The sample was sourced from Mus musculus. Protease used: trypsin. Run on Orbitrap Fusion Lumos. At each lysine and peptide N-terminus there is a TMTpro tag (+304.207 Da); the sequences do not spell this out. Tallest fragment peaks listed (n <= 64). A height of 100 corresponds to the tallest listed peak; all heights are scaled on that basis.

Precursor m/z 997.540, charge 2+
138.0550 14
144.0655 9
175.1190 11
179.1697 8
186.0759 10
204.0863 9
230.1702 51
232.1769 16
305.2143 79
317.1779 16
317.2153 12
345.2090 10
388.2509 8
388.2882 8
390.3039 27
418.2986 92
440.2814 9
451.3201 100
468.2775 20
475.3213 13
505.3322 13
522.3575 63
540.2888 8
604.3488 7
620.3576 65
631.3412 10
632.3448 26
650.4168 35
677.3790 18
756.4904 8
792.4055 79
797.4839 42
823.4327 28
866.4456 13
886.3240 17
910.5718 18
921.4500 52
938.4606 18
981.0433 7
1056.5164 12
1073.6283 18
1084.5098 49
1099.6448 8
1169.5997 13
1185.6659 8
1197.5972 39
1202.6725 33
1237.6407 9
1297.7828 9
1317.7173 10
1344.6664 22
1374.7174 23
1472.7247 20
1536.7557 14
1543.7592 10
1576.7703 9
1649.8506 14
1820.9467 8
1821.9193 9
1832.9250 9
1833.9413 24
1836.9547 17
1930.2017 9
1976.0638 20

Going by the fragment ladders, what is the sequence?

Precursor at m/z 997.540 and 2+, hence neutral mass 1993.065 Da.

Take water plus a proton (19.018) as the start and read the y series from the C-terminus:
y1 451.3201: +432.3023 = K(+304.21)
y2 522.3575: +71.0374 = A
y3 650.4168: +128.0593 = Q
y4 797.4839: +147.0671 = F
y5 910.5718: +113.0879 = L/I
y6 1073.6283: +163.0565 = Y
y7 1202.6725: +129.0442 = E
y9 1374.7174: +172.0449 = possibly D + G
y11 1576.7703: +202.0529 = possibly D + S
How far from the last y ion to MH+? 417.30 = L/I with the terminal +304.21

b series, N-terminal end first, starting from the mass of a proton (1.007):
b1 418.2986: +417.2913 = L/I with the terminal +304.21
b2 505.3322: +87.0336 = S
b3 620.3576: +115.0254 = D
b4 677.3790: +57.0214 = G
b5 792.4055: +115.0265 = maybe D
b6 921.4500: +129.0445 = E
b7 1084.5098: +163.0598 = Y
b8 1197.5972: +113.0874 = L/I
b9 1344.6664: +147.0692 = F
b10 1472.7247: +128.0583 = Q
b11 1543.7592: +71.0345 = A
From the final b ion to the whole peptide (MH+ minus water): 432.30 = K(+304.21)

Result: LSDG[gap 115.0265]EYLFQAK, incomplete where a mass is shown. Each L may be isoleucine.

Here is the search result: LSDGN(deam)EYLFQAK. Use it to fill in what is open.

N(deam) accounts for the 115.0265 gap (calc. 115.027).
Calculated mass 1993.065 Da; observed 1993.065 Da.

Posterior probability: 0.99
Peak annotations: 305.2143 cleaved tag, 390.3039 a1, 418.2986 b1, 451.3201 y1, 505.3322 b2, 522.3575 y2, 620.3576 b3, 650.4168 y3, 677.3790 b4, 792.4055 b5, 797.4839 y4, 910.5718 y5, 921.4500 b6, 1056.5164 a7, 1073.6283 y6, 1084.5098 b7, 1169.5997 a8, 1197.5972 b8, 1202.6725 y7, 1344.6664 b9, 1374.7174 y9, 1472.7247 b10, 1543.7592 b11, 1576.7703 y11